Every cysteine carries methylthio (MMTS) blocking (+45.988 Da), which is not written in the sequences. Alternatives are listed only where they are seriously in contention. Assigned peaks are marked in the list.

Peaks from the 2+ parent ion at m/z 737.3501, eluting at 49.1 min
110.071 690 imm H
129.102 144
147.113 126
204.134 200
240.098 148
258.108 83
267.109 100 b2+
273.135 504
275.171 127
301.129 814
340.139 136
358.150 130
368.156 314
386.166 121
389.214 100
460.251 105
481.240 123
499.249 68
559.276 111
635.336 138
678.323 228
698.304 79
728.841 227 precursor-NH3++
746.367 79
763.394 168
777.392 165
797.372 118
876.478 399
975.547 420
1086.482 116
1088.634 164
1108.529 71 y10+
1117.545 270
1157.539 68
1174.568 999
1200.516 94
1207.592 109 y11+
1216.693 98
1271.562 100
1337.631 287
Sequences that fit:
- HEVTVTLQCAGNR (prob. 60%)
- another sequence or form (prob. 40%)
Further peaks fit a co-eluting peptide: HYGPGWVSMANAGK [z=2] - y1+ 147.113, y2+ 204.134, y3+ 275.171, b2+ 301.129, b3+ 358.150, y4+ 389.214, y5+ 460.251, y7+ 678.323, b6+ 698.304, y8+ 777.392, b7+ 797.372, b10+ 1086.482, y11+ 1117.545, y12+ 1174.568, b12+ 1271.562, y13+ 1337.631

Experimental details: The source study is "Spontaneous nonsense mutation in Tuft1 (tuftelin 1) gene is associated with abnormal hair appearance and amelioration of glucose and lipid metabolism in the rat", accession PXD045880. The sample was taken from Rattus norvegicus. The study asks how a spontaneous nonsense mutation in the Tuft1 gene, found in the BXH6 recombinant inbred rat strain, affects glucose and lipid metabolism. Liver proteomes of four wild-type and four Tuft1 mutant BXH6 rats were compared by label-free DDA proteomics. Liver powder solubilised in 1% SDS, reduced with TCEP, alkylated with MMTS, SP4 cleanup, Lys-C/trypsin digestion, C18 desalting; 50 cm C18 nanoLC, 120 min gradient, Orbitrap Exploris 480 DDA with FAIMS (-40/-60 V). Experimental condition: strain: BXH6 recombinant inbred; material: liver; genotype: wild type. Cleavage enzyme: trypsin. Spectra were recorded on Orbitrap Exploris 480 using HCD fragmentation.